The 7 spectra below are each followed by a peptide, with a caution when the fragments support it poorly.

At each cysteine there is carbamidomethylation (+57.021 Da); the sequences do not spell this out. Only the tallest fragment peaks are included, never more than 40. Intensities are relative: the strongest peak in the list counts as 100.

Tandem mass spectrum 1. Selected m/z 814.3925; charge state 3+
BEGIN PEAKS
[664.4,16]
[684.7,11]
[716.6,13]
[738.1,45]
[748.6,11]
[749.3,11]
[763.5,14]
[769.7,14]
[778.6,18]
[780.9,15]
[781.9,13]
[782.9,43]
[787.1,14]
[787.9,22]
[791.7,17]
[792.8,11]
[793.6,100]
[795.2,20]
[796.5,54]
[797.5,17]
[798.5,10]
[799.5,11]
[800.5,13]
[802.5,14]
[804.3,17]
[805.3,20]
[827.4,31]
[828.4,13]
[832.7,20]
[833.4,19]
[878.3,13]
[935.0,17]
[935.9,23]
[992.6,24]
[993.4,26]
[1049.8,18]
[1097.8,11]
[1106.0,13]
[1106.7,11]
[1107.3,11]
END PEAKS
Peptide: TENLDDEEKLNNAKYAISM[Oxidation]AR (0.90)
Theoretical neutral mass: 2440.1540 Da
Mass error: +0.7 ppm
Explained intensity: 21%
Species: Mus musculus
Explained peaks: 664.4 [y6], 738.1 [y19+++], 748.6 [y13++], 827.4 [y7], 828.4 [y7 M+1], 935.0 [y16++], 992.6 [y17++], 1106.0 [y19++]

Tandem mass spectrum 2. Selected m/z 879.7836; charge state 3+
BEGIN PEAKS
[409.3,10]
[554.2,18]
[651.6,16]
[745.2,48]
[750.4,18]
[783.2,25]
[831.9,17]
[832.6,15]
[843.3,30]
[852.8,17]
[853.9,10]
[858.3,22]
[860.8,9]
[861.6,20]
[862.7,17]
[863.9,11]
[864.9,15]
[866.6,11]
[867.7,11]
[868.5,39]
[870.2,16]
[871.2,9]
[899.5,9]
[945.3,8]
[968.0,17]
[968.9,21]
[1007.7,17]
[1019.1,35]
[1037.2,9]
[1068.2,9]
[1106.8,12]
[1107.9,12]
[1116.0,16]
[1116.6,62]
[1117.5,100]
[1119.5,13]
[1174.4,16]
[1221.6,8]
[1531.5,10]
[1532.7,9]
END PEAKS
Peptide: GSFNPVTHIYTAQDVKEVIEYAR (0.99)
Theoretical neutral mass: 2636.3235 Da
Mass error: +2.1 ppm
Explained intensity: 38%
Species: Mus musculus
Explained peaks: 409.3 [y3], 554.2 [y9++], 651.6 [y5], 750.4 [y6], 783.2 [y20+++], 831.9 [y21+++], 843.3 [y14++], 861.6 [y7-H2O], 899.5 [y15++], 968.0 [y16++], 1007.7 [y8], 1068.2 [y18++], 1106.8 [y9], 1107.9 [y19-H2O++], 1116.6 [b10 or y19++], 1221.6 [y10]

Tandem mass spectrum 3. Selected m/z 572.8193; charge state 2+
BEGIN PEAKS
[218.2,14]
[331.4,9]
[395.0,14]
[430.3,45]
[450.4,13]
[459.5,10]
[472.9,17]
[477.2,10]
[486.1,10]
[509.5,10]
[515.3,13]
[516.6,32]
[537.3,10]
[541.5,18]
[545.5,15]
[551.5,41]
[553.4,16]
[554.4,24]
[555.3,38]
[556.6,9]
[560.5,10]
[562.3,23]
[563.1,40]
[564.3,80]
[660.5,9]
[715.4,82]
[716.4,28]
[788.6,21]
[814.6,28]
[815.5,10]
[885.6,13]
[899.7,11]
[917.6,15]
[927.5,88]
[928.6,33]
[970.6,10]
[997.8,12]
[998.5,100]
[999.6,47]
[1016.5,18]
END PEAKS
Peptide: INESRDVLAK (0.99)
Theoretical neutral mass: 1143.6248 Da
Mass error: -0.6 ppm
Explained intensity: 65%
Species: Mus musculus
Explained peaks: 218.2 [y2], 331.4 [y3], 395.0 [y7++], 430.3 [y4], 459.5 [y8++], 516.6 [y9++], 545.5 [y5], 564.3 [p-H2O++], 715.4 [b6], 716.4 [b6 M+1], 788.6 [y7], 814.6 [b7], 815.5 [b7 M+1], 917.6 [y8], 927.5 [b8], 928.6 [b8 M+1], 970.6 [a9], 998.5 [b9], 999.6 [b9 M+1]

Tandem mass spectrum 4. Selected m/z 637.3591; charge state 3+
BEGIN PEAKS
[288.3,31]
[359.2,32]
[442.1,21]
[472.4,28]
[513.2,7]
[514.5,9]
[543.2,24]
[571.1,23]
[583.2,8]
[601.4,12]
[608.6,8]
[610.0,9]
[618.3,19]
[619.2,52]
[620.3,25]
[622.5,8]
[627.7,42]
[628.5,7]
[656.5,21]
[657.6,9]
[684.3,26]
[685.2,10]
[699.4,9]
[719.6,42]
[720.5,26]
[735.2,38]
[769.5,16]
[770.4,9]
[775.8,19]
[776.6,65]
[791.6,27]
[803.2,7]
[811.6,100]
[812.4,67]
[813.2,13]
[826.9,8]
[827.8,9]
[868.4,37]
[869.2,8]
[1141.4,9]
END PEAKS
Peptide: LENTPTLLRTDAPLLSR (0.40); alternatively anything else (0.60)
Explained peaks: 442.1 [b8++], 619.2 [b11-H2O++ or y11-H2O++], 627.7 [b11++ or y11++], 656.5 [y6], 657.6 [y6 M+1], 769.5 [b7], 770.4 [b7 M+1], 868.4 [b16++]

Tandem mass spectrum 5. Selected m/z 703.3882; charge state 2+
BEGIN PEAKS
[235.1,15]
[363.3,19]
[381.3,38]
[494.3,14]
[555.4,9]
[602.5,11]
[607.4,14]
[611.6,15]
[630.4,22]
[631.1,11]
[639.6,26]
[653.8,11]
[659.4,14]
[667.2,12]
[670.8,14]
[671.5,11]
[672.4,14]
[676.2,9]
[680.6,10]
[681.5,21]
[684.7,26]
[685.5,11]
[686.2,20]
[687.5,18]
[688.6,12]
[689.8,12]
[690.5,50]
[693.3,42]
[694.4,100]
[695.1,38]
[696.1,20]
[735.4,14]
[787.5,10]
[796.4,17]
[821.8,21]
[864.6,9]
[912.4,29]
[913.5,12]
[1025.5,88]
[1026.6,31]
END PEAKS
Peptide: SPEDLEKLLPHK (0.99)
Theoretical neutral mass: 1404.7613 Da
Mass error: +0.4 ppm
Explained intensity: 46%
Species: Mus musculus
Explained peaks: 363.3 [y3-H2O], 381.3 [y3], 494.3 [y4], 607.4 [y5], 611.6 [y10++], 630.4 [b11++], 694.4 [p-H2O++], 735.4 [y6], 864.6 [y7], 912.4 [b8], 913.5 [b8 M+1], 1025.5 [b9], 1026.6 [b9 M+1]

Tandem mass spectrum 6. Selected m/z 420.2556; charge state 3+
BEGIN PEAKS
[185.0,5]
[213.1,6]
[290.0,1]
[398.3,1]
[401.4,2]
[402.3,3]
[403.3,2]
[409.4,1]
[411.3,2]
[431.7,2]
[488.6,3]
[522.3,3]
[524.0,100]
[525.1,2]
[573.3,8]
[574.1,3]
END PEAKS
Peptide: IVALFPKDISR (0.90)
Theoretical neutral mass: 1257.7445 Da
Mass error: +0.4 ppm
Explained intensity: 81%
Species: Mus musculus
Explained peaks: 213.1 [b2], 488.6 [y8++], 524.0 [y9++], 573.3 [y10++]

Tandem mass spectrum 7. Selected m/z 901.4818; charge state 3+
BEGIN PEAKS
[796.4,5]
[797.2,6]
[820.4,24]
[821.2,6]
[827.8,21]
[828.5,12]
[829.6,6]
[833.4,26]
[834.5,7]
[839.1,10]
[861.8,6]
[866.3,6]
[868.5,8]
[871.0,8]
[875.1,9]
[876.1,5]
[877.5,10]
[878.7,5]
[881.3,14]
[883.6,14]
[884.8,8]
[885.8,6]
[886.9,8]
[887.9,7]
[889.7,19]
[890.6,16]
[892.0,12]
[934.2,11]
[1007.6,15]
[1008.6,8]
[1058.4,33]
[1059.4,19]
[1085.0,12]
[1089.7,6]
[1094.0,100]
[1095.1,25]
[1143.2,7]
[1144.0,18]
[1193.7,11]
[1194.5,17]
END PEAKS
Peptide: TSQTVATFLDELAQKLKPLGEQER (0.90)
Theoretical neutral mass: 2701.4287 Da
Mass error: -1.9 ppm
Explained intensity: 42%
Species: Mus musculus
Explained peaks: 820.4 [y14++], 828.5 [y7], 829.6 [y7 M+1], 839.1 [y22+++], 877.5 [y15++], 934.2 [y16++], 1007.6 [y17++], 1058.4 [y18++], 1094.0 [y19++], 1143.2 [y20++], 1193.7 [y21++ or b11]

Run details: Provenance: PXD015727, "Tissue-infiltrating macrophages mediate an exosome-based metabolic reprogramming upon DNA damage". Organism of origin: Mus musculus. Proteins were subjected to digestion with trypsin. Tandem mass spectra were obtained on LTQ Orbitrap. Expect fragment mass errors of up to 0.5 m/z.